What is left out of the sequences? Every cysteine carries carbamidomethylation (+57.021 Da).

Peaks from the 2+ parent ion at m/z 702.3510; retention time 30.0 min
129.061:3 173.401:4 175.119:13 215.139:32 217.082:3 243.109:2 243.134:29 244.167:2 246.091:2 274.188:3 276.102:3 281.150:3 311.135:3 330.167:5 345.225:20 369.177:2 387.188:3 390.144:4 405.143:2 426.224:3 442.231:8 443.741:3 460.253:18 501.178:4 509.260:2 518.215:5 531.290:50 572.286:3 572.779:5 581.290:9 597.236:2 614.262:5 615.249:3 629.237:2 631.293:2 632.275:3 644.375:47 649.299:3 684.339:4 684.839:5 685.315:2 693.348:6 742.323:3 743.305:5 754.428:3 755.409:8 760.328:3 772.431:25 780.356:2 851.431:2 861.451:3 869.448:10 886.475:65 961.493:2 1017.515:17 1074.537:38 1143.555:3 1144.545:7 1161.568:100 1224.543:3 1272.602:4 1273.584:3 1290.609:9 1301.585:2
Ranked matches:
1) LESGMNQLADAVR (0.99)
Mods: none | Formula: C57H98N18O21S | Monoisotopic mass: 1402.6875 Da | Precursor mass error: -0.0 ppm | Share of listed intensity explained: 89% | Bonds covered: 12 of 12 | From protein: Chaperonin GroEL (groL2, A0A0D8FWT3) | Residues: 15-27 | Species: Ferrimicrobium acidiphilum
Identified fragments: 1161.568 -> y11 | 886.475 -> y8 | 531.290 -> y5 | 644.375 -> y6 | 1074.537 -> y10 | 215.139 -> a2 | 243.134 -> b2 | 772.431 -> y7 | 345.225 -> y3 | 460.253 -> y4 | 1017.515 -> y9 | 175.119 -> y1 | 869.448 -> y8-NH3 | 1290.609 -> y12 | 581.290 -> y11++ | 755.409 -> y7-NH3 | 1144.545 -> y11-NH3 | 693.348 -> precursor-H2O++ | 330.167 -> b3 | 614.262 -> b6-H2O | 572.779 -> y11-NH3++ | 743.305 -> b7-NH3 | 1272.602 -> y12-H2O | 390.144 -> int SGMN | 572.286 -> y11-H2O++ | 760.328 -> b7 | 274.188 -> y2 | 443.741 -> y8++ | 1143.555 -> y11-H2O | 276.102 -> int SGM | 754.428 -> y7-H2O | 1273.584 -> y12-NH3 | 387.188 -> b4 | 615.249 -> b6-NH3 | 217.082 -> int ES | 632.275 -> b6 | 742.323 -> b7-H2O | 509.260 -> y9++ | 243.109 -> int NQ | 405.143 -> int ESGM | 369.177 -> b4-H2O | 246.091 -> int MN

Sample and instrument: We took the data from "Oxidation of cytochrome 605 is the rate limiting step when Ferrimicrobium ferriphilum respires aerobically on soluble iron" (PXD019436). Organism of origin: Ferrimicrobium acidiphilum DSM 19497. Conditions of this sample: run type: fraction series; strain: DSM 19497; material: cells; fraction: basic reverse phase fraction 08. The digesting enzyme was trypsin. The measurements used Orbitrap Fusion as the mass spectrometer and HCD for fragmentation.